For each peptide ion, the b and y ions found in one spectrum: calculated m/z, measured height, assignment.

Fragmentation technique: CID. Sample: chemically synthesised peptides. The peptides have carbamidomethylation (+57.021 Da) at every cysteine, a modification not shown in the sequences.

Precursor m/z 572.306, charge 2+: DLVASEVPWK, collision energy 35
229.118 = 27% "b2+"
328.187 = 34% "b3+"
329.682 = 6% "y5++"
333.192 = 5% "y2+"
373.198 = 5% "y6++"
399.224 = 33% "b4+"
408.716 = 4% "y7++"
430.245 = 91% "y3+"
458.250 = 29% "y8++"
486.256 = 15% "b5+"
514.792 = 22% "y9++"
529.313 = 36% "y4+"
615.298 = 13% "b6+"
658.356 = 21% "y5+"
714.367 = 69% "b7+"
745.388 = 84% "y6+"
811.420 = 5% "b8+"
816.425 = 100% "y7+"
915.493 = 55% "y8+"
997.499 = 22% "b9+"

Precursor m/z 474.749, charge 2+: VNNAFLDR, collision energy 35
175.119 = 5% "y1+"
214.119 = 29% "b2+"
290.146 = 14% "y2+"
311.171 = 4% "y5++"
328.162 = 18% "b3+"
368.193 = 4% "y6++"
399.199 = 37% "b4+"
403.230 = 34% "y3+"
425.214 = 11% "y7++"
546.267 = 10% "b5+"
550.298 = 100% "y4+"
621.336 = 37% "y5+"
659.351 = 5% "b6+"
735.378 = 83% "y6+"
774.378 = 4% "b7+"
849.421 = 13% "y7+"

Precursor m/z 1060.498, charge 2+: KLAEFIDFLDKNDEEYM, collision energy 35
313.122 = 3% "y2+"
442.164 = 5% "y3+"
571.207 = 4% "y4+"
589.334 = 7% "b5+"
652.279 = 2% "y10++"
686.234 = 2% "y5+"
702.419 = 23% "b6+"
709.793 = 2% "y11++"
717.885 = 2% "b12++"
766.335 = 4% "y12++"
775.398 = 16% "b13++"
800.277 = 5% "y6+"
817.445 = 42% "b7+"
839.869 = 16% "y13++"
904.390 = 53% "y14++"
928.372 = 25% "y7+"
964.514 = 20% "b8+"
985.973 = 100% "b16++"
996.451 = 8% "y16++"
1043.399 = 24% "y8+"
1077.598 = 25% "b9+"
1156.483 = 12% "y9+"
1192.625 = 35% "b10+"
1303.551 = 31% "y10+"
1320.720 = 11% "b11+"
1418.578 = 19% "y11+"
1434.763 = 3% "b12+"
1531.662 = 8% "y12+"
1549.790 = 13% "b13+"
1678.730 = 11% "y13+"
1807.773 = 4% "y14+"
1878.810 = 3% "y15+"

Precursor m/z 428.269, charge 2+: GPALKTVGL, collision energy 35
132.102 = 10% "y1+"
155.081 = 29% "b2+"
189.123 = 36% "y2+"
226.119 = 34% "b3+"
288.192 = 5% "y3+"
339.203 = 46% "b4+"
351.231 = 20% "y7++"
362.721 = 6% "b8++"
389.239 = 8% "y4+"
399.758 = 29% "y8++"
467.298 = 6% "b5+"
517.334 = 100% "y5+"
568.345 = 8% "b6+"
630.419 = 67% "y6+"
667.414 = 60% "b7+"
701.456 = 82% "y7+"
724.435 = 29% "b8+"

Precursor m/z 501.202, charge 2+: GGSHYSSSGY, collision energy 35
182.081 = 58% "y1+"
239.103 = 55% "y2+"
326.135 = 18% "y3+"
339.141 = 8% "b4+"
410.665 = 7% "b9++"
413.167 = 10% "y4+"
589.237 = 23% "b6+"
663.262 = 9% "y6+"
676.269 = 29% "b7+"
763.301 = 70% "b8+"
820.322 = 100% "b9+"
887.353 = 1% "y8+"

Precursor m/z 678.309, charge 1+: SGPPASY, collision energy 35
339.166 = 2% "b4+"
410.203 = 27% "b5+"
437.203 = 4% "y4+"
497.235 = 46% "b6+"
534.256 = 100% "y5+"
591.277 = 1% "y6+"

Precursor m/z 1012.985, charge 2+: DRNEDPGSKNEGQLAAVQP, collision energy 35
515.221 = 15% "b4+"
630.248 = 100% "b5+"
727.301 = 1% "b6+"
770.853 = 1% "b14++"
783.436 = 1% "y8+"
784.322 = 3% "b7+"
806.372 = 2% "b15++"
841.890 = 3% "b16++"
871.354 = 5% "b8+"
877.421 = 2% "y17++"
891.424 = 17% "b17++"
912.479 = 2% "y9+"
955.472 = 69% "y18++"
999.449 = 2% "b9+"
1113.492 = 1% "b10+"
1154.616 = 2% "y11+"
1242.535 = 5% "b11+"
1299.556 = 1% "b12+"
1395.723 = 48% "y14+"
1427.615 = 2% "b13+"
1510.750 = 1% "y15+"
1540.699 = 2% "b14+"
1611.736 = 2% "b15+"
1682.773 = 1% "b16+"
1781.841 = 4% "b17+"

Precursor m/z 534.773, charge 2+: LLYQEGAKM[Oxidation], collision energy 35
166.053 = 8% "y1+"
227.175 = 28% "b2+"
294.148 = 13% "y2+"
365.185 = 5% "y3+"
390.239 = 10% "b3+"
422.207 = 98% "y4+"
478.231 = 9% "y8++"
518.297 = 10% "b4+"
551.249 = 25% "y5+"
647.340 = 13% "b5+"
679.308 = 22% "y6+"
704.361 = 3% "b6+"
775.398 = 14% "b7+"
842.371 = 100% "y7+"
903.493 = 23% "b8+"
955.455 = 5% "y8+"